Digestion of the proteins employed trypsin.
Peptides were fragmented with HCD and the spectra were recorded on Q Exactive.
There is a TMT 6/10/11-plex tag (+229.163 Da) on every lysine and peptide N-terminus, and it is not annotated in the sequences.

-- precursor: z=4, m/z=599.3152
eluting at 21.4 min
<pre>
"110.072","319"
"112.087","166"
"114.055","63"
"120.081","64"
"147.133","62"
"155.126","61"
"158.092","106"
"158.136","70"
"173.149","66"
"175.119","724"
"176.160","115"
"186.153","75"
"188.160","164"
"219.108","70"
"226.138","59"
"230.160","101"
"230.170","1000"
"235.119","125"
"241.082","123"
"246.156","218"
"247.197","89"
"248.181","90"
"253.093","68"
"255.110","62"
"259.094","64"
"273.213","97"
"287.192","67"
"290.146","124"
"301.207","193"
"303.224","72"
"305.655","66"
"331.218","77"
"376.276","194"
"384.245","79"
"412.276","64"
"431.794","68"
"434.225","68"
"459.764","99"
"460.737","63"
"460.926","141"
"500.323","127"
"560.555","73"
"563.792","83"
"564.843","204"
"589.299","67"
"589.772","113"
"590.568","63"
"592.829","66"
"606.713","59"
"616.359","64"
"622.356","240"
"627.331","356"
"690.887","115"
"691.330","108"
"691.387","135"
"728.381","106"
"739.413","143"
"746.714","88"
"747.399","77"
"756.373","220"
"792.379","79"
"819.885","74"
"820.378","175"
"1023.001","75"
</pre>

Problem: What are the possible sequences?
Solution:
  AM(+15.99)QDEPPHDEHEKK, 99%

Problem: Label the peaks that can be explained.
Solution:
mz,ion
110.072,Imm-H
230.170,tag ion
273.213,a(1)
301.207,b(1)
376.276,y(1)
384.245,b(2)-CH4SO
431.794,y(3)(2+)
460.926,y(7)(3+)
500.323,y(4)(2+)
564.843,y(5)(2+)
622.356,y(6)(2+)
627.331,b(4)-CH4SO
690.887,y(7)(2+)
691.330,b(4)
691.387,y(7)(2+)+i
739.413,y(8)(2+)
756.373,b(5)-CH4SO
792.379,a(5)
820.378,b(5)